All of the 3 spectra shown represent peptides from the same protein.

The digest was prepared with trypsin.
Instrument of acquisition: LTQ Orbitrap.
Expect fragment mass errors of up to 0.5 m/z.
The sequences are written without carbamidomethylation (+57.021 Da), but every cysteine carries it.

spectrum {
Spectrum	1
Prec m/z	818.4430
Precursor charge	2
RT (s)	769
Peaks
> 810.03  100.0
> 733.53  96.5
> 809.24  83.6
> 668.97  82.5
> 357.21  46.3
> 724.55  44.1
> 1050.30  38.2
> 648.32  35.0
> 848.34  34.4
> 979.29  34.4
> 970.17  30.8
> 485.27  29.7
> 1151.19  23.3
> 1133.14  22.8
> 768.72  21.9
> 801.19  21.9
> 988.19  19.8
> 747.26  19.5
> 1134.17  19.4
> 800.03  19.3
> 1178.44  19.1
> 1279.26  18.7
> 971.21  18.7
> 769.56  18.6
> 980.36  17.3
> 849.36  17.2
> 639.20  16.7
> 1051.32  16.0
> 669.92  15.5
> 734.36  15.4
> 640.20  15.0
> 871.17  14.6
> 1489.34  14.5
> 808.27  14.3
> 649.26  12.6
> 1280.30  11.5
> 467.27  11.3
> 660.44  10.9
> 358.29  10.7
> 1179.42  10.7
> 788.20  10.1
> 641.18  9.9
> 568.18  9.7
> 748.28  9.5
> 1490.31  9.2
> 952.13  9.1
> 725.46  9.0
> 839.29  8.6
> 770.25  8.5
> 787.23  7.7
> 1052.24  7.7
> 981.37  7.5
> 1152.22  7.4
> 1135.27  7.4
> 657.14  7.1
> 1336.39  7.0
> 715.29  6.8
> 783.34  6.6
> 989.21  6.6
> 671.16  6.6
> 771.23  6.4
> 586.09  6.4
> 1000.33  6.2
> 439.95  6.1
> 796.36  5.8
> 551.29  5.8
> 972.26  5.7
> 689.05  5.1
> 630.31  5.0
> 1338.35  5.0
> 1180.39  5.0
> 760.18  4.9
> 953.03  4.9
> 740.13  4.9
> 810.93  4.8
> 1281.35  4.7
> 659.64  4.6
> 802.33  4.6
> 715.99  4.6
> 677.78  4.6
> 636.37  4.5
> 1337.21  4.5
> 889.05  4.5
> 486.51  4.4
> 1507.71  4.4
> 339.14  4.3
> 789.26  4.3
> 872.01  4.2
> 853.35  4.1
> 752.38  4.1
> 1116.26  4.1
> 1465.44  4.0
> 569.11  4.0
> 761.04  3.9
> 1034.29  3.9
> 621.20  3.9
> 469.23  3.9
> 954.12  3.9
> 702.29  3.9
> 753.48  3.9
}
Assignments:
* 357.21 = y3+ or b4+
* 439.95 = b5-H2O+
* 467.27 = y4-H2O+
* 485.27 = y4+
* 568.18 = b6-H2O+
* 586.09 = b6+
* 639.20 = b7-H2O+
* 648.32 = y5+
* 649.26 = y5+ isotope
* 657.14 = b7+
* 668.97 = y12++
* 733.53 = y13++
* 747.26 = y6+
* 748.28 = y6+ isotope
* 768.72 = y14++
* 770.25 = b8-H2O+
* 788.20 = b8+
* 789.26 = b8+ isotope
* 809.24 = precursor-H2O++
* 848.34 = y7+
* 849.36 = y7+ isotope
* 871.17 = b9-H2O+
* 872.01 = b9-H2O+ isotope
* 889.05 = b9+
* 970.17 = b10-H2O+
* 979.29 = y8+
* 980.36 = y8+ isotope
* 988.19 = b10+
* 989.21 = b10+ isotope
* 1050.30 = y9+
* 1051.32 = y9+ isotope
* 1151.19 = b11+
* 1152.22 = b11+ isotope
* 1178.44 = y10+
* 1179.42 = y10+ isotope
* 1279.26 = b12+ or y11+
* 1336.39 = y12+
* 1337.21 = y12+ isotope
* 1465.44 = y13+
* 1489.34 = b14+
* 1490.31 = b14+ isotope
Ranked matches:
1) VAEGTQAMTVYKPIK	0.99

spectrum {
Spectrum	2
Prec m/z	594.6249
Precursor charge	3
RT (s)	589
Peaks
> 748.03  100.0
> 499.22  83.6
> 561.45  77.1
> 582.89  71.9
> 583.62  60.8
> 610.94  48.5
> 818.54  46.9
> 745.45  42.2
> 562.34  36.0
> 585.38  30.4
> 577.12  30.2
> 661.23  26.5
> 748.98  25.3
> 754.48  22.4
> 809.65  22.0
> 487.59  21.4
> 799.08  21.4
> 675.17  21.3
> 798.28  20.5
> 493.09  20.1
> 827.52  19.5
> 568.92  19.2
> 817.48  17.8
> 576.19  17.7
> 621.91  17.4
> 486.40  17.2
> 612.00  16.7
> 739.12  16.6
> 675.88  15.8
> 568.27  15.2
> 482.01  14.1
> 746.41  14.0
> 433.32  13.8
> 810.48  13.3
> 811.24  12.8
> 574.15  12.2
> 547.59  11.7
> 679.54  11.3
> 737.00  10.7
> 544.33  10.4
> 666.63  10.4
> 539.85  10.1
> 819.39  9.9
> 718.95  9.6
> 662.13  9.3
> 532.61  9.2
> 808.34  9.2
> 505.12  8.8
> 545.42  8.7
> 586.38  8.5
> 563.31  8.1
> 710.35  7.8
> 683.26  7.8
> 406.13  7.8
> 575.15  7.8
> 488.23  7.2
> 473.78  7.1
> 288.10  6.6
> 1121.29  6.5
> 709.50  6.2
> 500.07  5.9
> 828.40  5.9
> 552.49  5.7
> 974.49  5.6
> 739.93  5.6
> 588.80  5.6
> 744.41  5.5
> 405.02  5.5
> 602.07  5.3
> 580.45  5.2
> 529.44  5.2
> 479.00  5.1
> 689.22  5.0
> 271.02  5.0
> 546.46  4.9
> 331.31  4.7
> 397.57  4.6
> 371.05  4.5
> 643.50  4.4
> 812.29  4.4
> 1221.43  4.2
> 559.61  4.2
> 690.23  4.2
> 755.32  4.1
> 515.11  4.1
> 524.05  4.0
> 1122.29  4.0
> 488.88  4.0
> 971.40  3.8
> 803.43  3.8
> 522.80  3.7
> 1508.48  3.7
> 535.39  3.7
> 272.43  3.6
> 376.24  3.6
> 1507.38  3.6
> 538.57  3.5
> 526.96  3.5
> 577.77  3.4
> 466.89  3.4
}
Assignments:
* 288.10 = b2+
* 331.31 = y6++
* 405.02 = y7++
* 406.13 = b6++
* 433.32 = y4+
* 486.40 = y8++
* 487.59 = b7++
* 499.22 = y12+++
* 532.61 = y13+++
* 561.45 = b8++
* 610.94 = b9++
* 621.91 = y10++
* 661.23 = y6+
* 662.13 = y6+ isotope
* 675.17 = b10++
* 679.54 = y11++
* 718.95 = b11++
* 745.45 = b12-H2O++
* 748.03 = y12++
* 754.48 = b12++
* 798.28 = y13++
* 808.34 = y7+
* 809.65 = b13-H2O++
* 818.54 = b13++
* 971.40 = y8+
* 974.49 = b7+
Ranked matches:
1) WTHDRDYFVESAKK	0.99

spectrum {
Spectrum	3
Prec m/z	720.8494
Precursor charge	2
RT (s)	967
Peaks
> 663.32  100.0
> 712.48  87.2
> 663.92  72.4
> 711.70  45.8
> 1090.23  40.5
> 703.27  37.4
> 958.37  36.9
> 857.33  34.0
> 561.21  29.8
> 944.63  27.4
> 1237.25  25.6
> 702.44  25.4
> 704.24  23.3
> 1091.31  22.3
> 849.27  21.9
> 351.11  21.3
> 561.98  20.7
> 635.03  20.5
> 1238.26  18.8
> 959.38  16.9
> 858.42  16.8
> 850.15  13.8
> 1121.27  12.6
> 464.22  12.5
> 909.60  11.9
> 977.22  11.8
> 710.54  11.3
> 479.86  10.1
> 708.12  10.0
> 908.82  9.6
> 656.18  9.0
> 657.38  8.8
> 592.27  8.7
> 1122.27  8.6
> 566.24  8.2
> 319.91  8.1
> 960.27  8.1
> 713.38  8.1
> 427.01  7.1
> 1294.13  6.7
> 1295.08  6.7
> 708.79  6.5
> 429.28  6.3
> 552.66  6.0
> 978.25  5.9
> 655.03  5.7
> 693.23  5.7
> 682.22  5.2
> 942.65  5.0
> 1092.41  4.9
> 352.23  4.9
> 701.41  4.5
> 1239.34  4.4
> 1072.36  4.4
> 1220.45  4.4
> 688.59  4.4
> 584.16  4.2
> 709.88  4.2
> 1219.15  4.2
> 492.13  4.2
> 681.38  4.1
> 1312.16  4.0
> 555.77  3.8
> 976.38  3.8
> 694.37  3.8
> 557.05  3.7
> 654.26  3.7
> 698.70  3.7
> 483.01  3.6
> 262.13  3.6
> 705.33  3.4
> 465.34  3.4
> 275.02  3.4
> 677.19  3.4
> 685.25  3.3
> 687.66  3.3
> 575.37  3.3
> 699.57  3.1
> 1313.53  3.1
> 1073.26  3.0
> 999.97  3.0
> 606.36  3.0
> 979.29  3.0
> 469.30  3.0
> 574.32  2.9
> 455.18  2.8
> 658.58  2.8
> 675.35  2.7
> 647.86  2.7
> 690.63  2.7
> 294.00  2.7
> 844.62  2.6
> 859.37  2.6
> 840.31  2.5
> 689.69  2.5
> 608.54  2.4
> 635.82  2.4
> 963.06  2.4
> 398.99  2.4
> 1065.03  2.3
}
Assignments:
* 319.91 = b3+
* 351.11 = y3+
* 352.23 = y3+ isotope
* 464.22 = y4+
* 465.34 = y4+ isotope
* 479.86 = y8++
* 483.01 = b4+
* 561.21 = y9++
* 566.24 = b5-H2O+
* 584.16 = b5+
* 592.27 = y5+
* 635.03 = y10++
* 663.32 = y11++
* 703.27 = y6-NH3+ or b6-H2O+
* 711.70 = precursor-H2O++
* 840.31 = y7-NH3+
* 849.27 = b7+
* 850.15 = b7+ isotope
* 857.33 = y7+
* 858.42 = y7+ isotope
* 958.37 = y8+
* 959.38 = y8+ isotope
* 977.22 = b8+
* 978.25 = b8+ isotope
* 1072.36 = b9-H2O+
* 1090.23 = b9+
* 1091.31 = b9+ isotope
* 1220.45 = b10-NH3+
Ranked matches:
1) DGFYTHQQIFGK	0.99

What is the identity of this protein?
D-xylose ABC transporter, periplasmic substrate-binding protein (Rpic_4913, B2UK96, Ralstonia pickettii).

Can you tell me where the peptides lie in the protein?
WTHDRDYFVESAKK (43-56), VAEGTQAMTVYKPIK (257-271), DGFYTHQQIFGK (324-335).

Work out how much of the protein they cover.
12% coverage, from 41 of 335 residues.